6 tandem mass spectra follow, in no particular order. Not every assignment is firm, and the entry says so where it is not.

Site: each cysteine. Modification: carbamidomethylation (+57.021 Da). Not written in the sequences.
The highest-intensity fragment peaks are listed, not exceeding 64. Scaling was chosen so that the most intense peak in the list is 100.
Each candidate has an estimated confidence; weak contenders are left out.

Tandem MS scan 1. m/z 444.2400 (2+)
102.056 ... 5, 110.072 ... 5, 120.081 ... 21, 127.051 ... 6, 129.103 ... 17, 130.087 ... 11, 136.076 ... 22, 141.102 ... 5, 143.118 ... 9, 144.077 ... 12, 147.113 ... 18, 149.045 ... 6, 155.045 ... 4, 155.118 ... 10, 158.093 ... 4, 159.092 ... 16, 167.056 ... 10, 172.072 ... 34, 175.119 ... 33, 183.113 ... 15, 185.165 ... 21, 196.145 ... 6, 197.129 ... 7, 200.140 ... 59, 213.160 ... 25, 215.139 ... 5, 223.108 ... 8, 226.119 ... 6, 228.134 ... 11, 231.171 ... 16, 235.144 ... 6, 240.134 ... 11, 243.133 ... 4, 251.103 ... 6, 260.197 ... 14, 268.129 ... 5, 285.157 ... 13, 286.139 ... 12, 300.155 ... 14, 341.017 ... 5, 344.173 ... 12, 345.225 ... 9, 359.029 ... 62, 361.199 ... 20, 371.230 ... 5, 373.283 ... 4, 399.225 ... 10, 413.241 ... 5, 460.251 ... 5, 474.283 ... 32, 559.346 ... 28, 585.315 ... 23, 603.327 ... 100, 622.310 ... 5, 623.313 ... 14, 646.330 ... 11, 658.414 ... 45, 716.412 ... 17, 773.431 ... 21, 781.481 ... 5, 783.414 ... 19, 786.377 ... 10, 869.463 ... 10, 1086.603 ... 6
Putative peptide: NGIELWR (confident, 99%)
Mods: none | Backbone bonds with an ion: 6 of 6 | Precursor neutral mass: 886.465 Da
Annotation:
102.056 ... 5 (E immonium), 110.072 ... 5 (?), 120.081 ... 21 (?), 127.051 ... 6 (?), 129.103 ... 17 (?), 130.087 ... 11 (?), 136.076 ... 22 (?), 141.102 ... 5 (?), 143.118 ... 9 (?), 144.077 ... 12 (a2), 147.113 ... 18 (?), 149.045 ... 6 (?), 155.045 ... 4 (b2-NH3), 155.118 ... 10 (?), 158.093 ... 4 (y1-NH3), 159.092 ... 16 (W immonium), 167.056 ... 10 (?), 172.072 ... 34 (b2), 175.119 ... 33 (y1), 183.113 ... 15 (?), 185.165 ... 21 (?), 196.145 ... 6 (?), 197.129 ... 7 (?), 200.140 ... 59 (?), 213.160 ... 25 (?), 215.139 ... 5 (?), 223.108 ... 8 (?), 226.119 ... 6 (?), 228.134 ... 11 (?), 231.171 ... 16 (?), 235.144 ... 6 (?), 240.134 ... 11 (?), 243.133 ... 4 (?), 251.103 ... 6 (?), 260.197 ... 14 (?), 268.129 ... 5 (b3-NH3), 285.157 ... 13 (b3), 286.139 ... 12 (?), 300.155 ... 14 (int. GIE), 341.017 ... 5 (?), 344.173 ... 12 (y2-NH3), 345.225 ... 9 (?), 359.029 ... 62 (?), 361.199 ... 20 (y2), 371.230 ... 5 (?), 373.283 ... 4 (?), 399.225 ... 10 (?), 413.241 ... 5 (int. GIEL), 460.251 ... 5 (?), 474.283 ... 32 (y3), 559.346 ... 28 (?), 585.315 ... 23 (y4-H2O), 603.327 ... 100 (y4), 622.310 ... 5 (?), 623.313 ... 14 (?), 646.330 ... 11 (?), 658.414 ... 45 (?), 716.412 ... 17 (y5), 773.431 ... 21 (y6), 781.481 ... 5 (?), 783.414 ... 19 (?), 786.377 ... 10 (?), 869.463 ... 10 (?), 1086.603 ... 6 (?)

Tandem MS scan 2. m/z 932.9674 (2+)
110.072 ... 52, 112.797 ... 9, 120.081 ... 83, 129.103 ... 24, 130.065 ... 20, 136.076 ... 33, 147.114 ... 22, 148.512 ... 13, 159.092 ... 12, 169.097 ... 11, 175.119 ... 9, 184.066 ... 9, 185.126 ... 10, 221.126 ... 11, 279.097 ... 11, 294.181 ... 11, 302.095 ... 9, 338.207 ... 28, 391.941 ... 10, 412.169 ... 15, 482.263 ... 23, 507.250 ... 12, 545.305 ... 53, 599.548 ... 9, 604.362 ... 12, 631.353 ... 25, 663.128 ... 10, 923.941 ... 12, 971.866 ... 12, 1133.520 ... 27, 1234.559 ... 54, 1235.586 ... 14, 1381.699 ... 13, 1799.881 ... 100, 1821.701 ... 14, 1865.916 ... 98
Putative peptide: [Gln->pyro-Glu]-QILVGHTGTGGMTFSTFK (fairly confident, 90%)
Mods: cyclisation to pyroglutamate on the N-terminus | Backbone bonds with an ion: 6 of 17 | Precursor neutral mass: 1863.920 Da
Annotation:
110.072 ... 52 (H immonium), 112.797 ... 9 (?), 120.081 ... 83 (F immonium), 129.103 ... 24 (y1-H2O), 130.065 ... 20 (?), 136.076 ... 33 (?), 147.114 ... 22 (y1), 148.512 ... 13 (?), 159.092 ... 12 (?), 169.097 ... 11 (?), 175.119 ... 9 (?), 184.066 ... 9 (?), 185.126 ... 10 (?), 221.126 ... 11 (?), 279.097 ... 11 (?), 294.181 ... 11 (y2), 302.095 ... 9 (?), 338.207 ... 28 (b3), 391.941 ... 10 (?), 412.169 ... 15 (?), 482.263 ... 23 (y4), 507.250 ... 12 (?), 545.305 ... 53 (?), 599.548 ... 9 (?), 604.362 ... 12 (?), 631.353 ... 25 (b6), 663.128 ... 10 (?), 923.941 ... 12 (?), 971.866 ... 12 (?), 1133.520 ... 27 (y11), 1234.559 ... 54 (y12), 1235.586 ... 14 (?), 1381.699 ... 13 (?), 1799.881 ... 100 (?), 1821.701 ... 14 (?), 1865.916 ... 98 (?)

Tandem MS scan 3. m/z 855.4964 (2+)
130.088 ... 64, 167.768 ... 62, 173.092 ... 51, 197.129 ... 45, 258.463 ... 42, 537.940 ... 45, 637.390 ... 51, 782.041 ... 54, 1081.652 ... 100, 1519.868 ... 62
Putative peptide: TAINTQALFLYTLLK (tentative, 60%)
Precursor neutral mass: 1708.978 Da
Annotation:
130.088 ... 64 (y1-NH3), 167.768 ... 62 (?), 173.092 ... 51 (b2), 197.129 ... 45 (?), 258.463 ... 42 (?), 537.940 ... 45 (?), 637.390 ... 51 (y5), 782.041 ... 54 (?), 1081.652 ... 100 (y9), 1519.868 ... 62 (y13-H2O)

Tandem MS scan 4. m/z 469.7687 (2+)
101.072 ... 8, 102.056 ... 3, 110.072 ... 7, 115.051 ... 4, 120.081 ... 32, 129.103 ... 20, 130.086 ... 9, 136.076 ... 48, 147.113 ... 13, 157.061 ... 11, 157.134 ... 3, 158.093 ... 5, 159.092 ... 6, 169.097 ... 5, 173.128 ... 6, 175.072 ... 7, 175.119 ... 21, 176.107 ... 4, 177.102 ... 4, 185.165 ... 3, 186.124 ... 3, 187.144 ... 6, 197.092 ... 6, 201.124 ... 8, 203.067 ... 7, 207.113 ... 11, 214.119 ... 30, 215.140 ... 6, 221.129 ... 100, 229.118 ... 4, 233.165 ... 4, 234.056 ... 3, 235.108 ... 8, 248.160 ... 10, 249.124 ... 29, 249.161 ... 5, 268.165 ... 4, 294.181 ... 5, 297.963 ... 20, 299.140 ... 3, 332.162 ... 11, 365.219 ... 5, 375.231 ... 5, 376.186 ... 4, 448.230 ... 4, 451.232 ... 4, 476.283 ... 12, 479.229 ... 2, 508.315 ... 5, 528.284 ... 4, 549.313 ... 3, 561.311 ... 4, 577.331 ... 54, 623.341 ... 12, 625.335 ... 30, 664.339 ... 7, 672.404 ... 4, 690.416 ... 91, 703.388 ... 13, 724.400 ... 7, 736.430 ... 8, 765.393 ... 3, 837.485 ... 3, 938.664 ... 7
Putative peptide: TFLTTSLR (confident, 99%)
Mods: none | Backbone bonds with an ion: 6 of 7 | Precursor neutral mass: 937.523 Da
Annotation:
101.072 ... 8 (?), 102.056 ... 3 (?), 110.072 ... 7 (?), 115.051 ... 4 (?), 120.081 ... 32 (F immonium), 129.103 ... 20 (?), 130.086 ... 9 (?), 136.076 ... 48 (?), 147.113 ... 13 (?), 157.061 ... 11 (?), 157.134 ... 3 (?), 158.093 ... 5 (y1-NH3), 159.092 ... 6 (?), 169.097 ... 5 (?), 173.128 ... 6 (int. SL-CO), 175.072 ... 7 (?), 175.119 ... 21 (y1), 176.107 ... 4 (?), 177.102 ... 4 (?), 185.165 ... 3 (?), 186.124 ... 3 (?), 187.144 ... 6 (int. LT-CO), 197.092 ... 6 (?), 201.124 ... 8 (int. SL), 203.067 ... 7 (?), 207.113 ... 11 (?), 214.119 ... 30 (?), 215.140 ... 6 (int. LT), 221.129 ... 100 (a2), 229.118 ... 4 (?), 233.165 ... 4 (?), 234.056 ... 3 (?), 235.108 ... 8 (?), 248.160 ... 10 (?), 249.124 ... 29 (b2), 249.161 ... 5 (?), 268.165 ... 4 (?), 294.181 ... 5 (?), 297.963 ... 20 (?), 299.140 ... 3 (?), 332.162 ... 11 (?), 365.219 ... 5 (?), 375.231 ... 5 (y3), 376.186 ... 4 (?), 448.230 ... 4 (?), 451.232 ... 4 (?), 476.283 ... 12 (y4), 479.229 ... 2 (?), 508.315 ... 5 (?), 528.284 ... 4 (?), 549.313 ... 3 (?), 561.311 ... 4 (?), 577.331 ... 54 (y5), 623.341 ... 12 (?), 625.335 ... 30 (?), 664.339 ... 7 (?), 672.404 ... 4 (y6-H2O), 690.416 ... 91 (y6), 703.388 ... 13 (?), 724.400 ... 7 (?), 736.430 ... 8 (?), 765.393 ... 3 (?), 837.485 ... 3 (y7), 938.664 ... 7 (?)

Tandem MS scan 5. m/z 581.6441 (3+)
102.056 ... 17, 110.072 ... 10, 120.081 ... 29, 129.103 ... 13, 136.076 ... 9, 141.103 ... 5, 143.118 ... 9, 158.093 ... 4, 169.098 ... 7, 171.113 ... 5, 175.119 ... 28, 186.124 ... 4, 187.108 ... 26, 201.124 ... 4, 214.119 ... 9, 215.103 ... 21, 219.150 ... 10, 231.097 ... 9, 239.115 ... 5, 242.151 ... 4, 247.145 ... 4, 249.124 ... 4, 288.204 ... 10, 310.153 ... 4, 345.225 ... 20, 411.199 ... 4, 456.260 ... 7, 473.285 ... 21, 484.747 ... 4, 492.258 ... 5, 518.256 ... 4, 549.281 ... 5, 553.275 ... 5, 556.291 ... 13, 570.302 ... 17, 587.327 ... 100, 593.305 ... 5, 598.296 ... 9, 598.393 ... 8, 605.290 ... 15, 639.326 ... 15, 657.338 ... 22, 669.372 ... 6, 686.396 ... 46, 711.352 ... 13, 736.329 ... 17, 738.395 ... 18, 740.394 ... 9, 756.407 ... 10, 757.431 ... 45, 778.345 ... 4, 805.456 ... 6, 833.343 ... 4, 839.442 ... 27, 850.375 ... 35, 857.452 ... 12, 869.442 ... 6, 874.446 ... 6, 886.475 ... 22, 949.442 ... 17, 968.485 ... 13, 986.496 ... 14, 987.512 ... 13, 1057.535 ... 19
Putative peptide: FVTHATVTEAVNQGIR (confident, 99%)
Mods: none | Backbone bonds with an ion: 12 of 15 | Precursor neutral mass: 1741.910 Da
Annotation:
102.056 ... 17 (E immonium), 110.072 ... 10 (H immonium), 120.081 ... 29 (F immonium), 129.103 ... 13 (?), 136.076 ... 9 (?), 141.103 ... 5 (?), 143.118 ... 9 (int. AV-CO), 158.093 ... 4 (y1-NH3), 169.098 ... 7 (?), 171.113 ... 5 (int. AV), 175.119 ... 28 (y1), 186.124 ... 4 (int. VN-CO), 187.108 ... 26 (?), 201.124 ... 4 (int. VT), 214.119 ... 9 (int. VN), 215.103 ... 21 (?), 219.150 ... 10 (a2), 231.097 ... 9 (int. TE), 239.115 ... 5 (int. TH), 242.151 ... 4 (?), 247.145 ... 4 (b2), 249.124 ... 4 (?), 288.204 ... 10 (y2), 310.153 ... 4 (int. THA), 345.225 ... 20 (y3), 411.199 ... 4 (int. THAT), 456.260 ... 7 (y4-NH3), 473.285 ... 21 (y4), 484.747 ... 4 (b9-H2O²⁺), 492.258 ... 5 (?), 518.256 ... 4 (?), 549.281 ... 5 (?), 553.275 ... 5 (?), 556.291 ... 13 (b5), 570.302 ... 17 (y5-NH3), 587.327 ... 100 (y5), 593.305 ... 5 (?), 598.296 ... 9 (?), 598.393 ... 8 (?), 605.290 ... 15 (?), 639.326 ... 15 (b6-H2O), 657.338 ... 22 (b6), 669.372 ... 6 (y6-NH3), 686.396 ... 46 (y6), 711.352 ... 13 (?), 736.329 ... 17 (?), 738.395 ... 18 (b7-H2O), 740.394 ... 9 (?), 756.407 ... 10 (b7), 757.431 ... 45 (y7), 778.345 ... 4 (?), 805.456 ... 6 (?), 833.343 ... 4 (?), 839.442 ... 27 (b8-H2O), 850.375 ... 35 (?), 857.452 ... 12 (b8), 869.442 ... 6 (y8-NH3), 874.446 ... 6 (?), 886.475 ... 22 (y8), 949.442 ... 17 (?), 968.485 ... 13 (b9-H2O), 986.496 ... 14 (b9), 987.512 ... 13 (?), 1057.535 ... 19 (b10)

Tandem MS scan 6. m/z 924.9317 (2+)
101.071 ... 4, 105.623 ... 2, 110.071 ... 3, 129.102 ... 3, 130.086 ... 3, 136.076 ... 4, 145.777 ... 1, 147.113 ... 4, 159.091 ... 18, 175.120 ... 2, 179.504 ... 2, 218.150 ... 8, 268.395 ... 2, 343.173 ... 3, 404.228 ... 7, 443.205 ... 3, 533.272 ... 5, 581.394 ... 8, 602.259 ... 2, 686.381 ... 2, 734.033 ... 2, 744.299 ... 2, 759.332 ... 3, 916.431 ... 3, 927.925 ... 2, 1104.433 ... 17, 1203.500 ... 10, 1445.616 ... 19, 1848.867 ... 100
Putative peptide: RADTAEDTEDVIEWAK (confident, 99%)
Mods: none | Backbone bonds with an ion: 8 of 15 | Precursor neutral mass: 1847.849 Da
Annotation:
101.071 ... 4 (?), 105.623 ... 2 (?), 110.071 ... 3 (?), 129.102 ... 3 (y1-H2O), 130.086 ... 3 (y1-NH3), 136.076 ... 4 (?), 145.777 ... 1 (?), 147.113 ... 4 (y1), 159.091 ... 18 (W immonium), 175.120 ... 2 (?), 179.504 ... 2 (?), 218.150 ... 8 (y2), 268.395 ... 2 (?), 343.173 ... 3 (b3), 404.228 ... 7 (y3), 443.205 ... 3 (?), 533.272 ... 5 (y4), 581.394 ... 8 (?), 602.259 ... 2 (b11²⁺), 686.381 ... 2 (?), 734.033 ... 2 (?), 744.299 ... 2 (?), 759.332 ... 3 (b7), 916.431 ... 3 (parent-NH3²⁺), 927.925 ... 2 (?), 1104.433 ... 17 (b10), 1203.500 ... 10 (b11), 1445.616 ... 19 (?), 1848.867 ... 100 (parent)

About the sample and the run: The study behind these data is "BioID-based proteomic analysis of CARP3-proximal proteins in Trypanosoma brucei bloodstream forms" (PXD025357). Organism: Trypanosoma brucei. Digestion of the proteins employed trypsin. Spectra were acquired on Q Exactive. Multiply charged fragments may be listed at their singly charged m/z, since the data were charge-deconvoluted.